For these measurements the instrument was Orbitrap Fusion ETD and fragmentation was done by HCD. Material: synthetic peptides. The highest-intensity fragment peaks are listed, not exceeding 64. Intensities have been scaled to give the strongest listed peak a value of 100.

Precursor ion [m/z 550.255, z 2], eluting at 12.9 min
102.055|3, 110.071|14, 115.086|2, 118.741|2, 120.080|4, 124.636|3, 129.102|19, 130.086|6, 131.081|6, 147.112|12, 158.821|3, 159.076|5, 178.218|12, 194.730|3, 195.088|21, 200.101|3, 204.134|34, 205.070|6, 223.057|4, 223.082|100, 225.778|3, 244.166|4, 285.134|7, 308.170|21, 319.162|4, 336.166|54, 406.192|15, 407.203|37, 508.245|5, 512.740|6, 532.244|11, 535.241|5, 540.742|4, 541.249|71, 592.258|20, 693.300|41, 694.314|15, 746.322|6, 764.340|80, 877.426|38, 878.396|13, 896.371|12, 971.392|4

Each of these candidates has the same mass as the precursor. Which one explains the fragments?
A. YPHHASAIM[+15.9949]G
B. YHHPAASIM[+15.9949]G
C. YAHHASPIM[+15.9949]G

Option A. b and y ions matched to peaks: 8 for A, 6 for B and 5 for C.

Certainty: very high
Matched peaks:
110.071	Imm-H
159.076	y2-CH4SO
223.082	y2
336.166	y3
407.203	y4
512.740	b9 2+
535.241	b4
541.249	precursor-H2O 2+
693.300	b6
694.314	b6 M+1
746.322	b7-H2O
764.340	b7
877.426	b8